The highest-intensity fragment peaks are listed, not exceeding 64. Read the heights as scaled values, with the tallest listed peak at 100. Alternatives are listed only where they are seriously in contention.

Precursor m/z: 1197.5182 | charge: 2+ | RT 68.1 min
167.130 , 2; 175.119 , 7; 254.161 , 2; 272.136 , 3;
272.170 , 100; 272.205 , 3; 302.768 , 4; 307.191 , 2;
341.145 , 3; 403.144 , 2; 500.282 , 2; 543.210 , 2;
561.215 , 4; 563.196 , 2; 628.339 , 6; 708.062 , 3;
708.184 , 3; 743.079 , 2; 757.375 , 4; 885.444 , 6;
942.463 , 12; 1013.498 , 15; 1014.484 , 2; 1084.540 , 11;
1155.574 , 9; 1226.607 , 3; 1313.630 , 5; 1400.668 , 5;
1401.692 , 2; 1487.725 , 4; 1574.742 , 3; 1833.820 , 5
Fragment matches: 175.119 is y1 +R, 272.170 is y2 +P, 500.282 is y4 +LD, 628.339 is y6 +GA, 757.375 is y7 +E, 885.444 is y9 +GA, 942.463 is y10 +G, 1013.498 is y11 +A, 1084.540 is y12 +A, 1155.574 is y13 +A, 1226.607 is y14 +A, 1313.630 is y15 +S, 1400.668 is y16 +S, 1487.725 is y17 +S, 1574.742 is y18 +S, 1833.820 is y21 +GSD, 561.215 is b6, 254.161 is y2-H2O, 341.145 is b4-H2O, 543.210 is b6-H2O, 403.144 is int ADTD
Putative peptide: AADTDSGSDSSSSAAAAGGAEGALDPR
Confidence: 99%
Formula: C92H148N30O45 | Calculated monoisotopic mass: 2393.0215 Da | Mass error: +0.2 ppm | Explained intensity: 88%

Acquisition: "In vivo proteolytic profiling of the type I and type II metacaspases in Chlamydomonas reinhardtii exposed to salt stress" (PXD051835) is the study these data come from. The sample is from Chlamydomonas reinhardtii. Recorded for this sample: material: cells; extract: N-terminal peptides enriched by strong cation exchange; mix: wild type (light label) and metacaspase mutant (heavy label). Proteolytic enzyme: trypsin. Instrument used: Q Exactive HF. Fragmentation used: HCD.